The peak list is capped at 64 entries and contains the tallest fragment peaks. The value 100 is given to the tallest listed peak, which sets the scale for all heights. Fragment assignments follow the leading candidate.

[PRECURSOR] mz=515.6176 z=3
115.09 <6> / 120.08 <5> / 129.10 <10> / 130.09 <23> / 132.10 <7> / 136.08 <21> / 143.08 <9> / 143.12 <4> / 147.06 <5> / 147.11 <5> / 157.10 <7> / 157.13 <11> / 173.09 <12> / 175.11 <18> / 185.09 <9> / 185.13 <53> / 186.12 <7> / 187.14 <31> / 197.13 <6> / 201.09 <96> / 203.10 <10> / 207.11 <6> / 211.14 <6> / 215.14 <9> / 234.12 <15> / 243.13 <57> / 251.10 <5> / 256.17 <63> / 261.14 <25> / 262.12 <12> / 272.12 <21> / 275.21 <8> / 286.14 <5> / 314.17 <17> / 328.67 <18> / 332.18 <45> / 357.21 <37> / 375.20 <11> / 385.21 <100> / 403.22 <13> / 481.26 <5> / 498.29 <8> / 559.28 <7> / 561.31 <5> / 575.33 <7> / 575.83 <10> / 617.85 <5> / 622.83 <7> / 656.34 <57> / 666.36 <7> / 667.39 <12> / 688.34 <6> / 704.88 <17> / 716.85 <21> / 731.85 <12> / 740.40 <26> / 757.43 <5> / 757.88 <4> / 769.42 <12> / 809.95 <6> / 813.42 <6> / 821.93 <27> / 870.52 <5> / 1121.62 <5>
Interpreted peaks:
y11^2 666.36
b7-NH3^2 385.21
a2 186.12
Rank 1: NVGKKQMGDIIWR [about even]
Precursor neutral mass: 1543.831 Da
Probably mixed in: NFLPPESAR, 2+, precursor 515.77. Ions: b2 262.12, b3 375.20, y5 559.28, y6 656.34, y7 769.42

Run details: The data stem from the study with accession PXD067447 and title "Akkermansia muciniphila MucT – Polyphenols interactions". Species: Akkermansia muciniphila ATCC BAA-835. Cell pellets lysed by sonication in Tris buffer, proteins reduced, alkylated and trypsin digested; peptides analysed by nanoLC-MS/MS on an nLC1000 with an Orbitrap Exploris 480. Conditions of this sample: strain: MucT (ATCC BAA-835); material: cells; medium: basal medium; treatment: vehicle control; time: 12 h. The peptides come from proteins digested with trypsin. Fragment spectra were generated by HCD and measured on Orbitrap Exploris 480.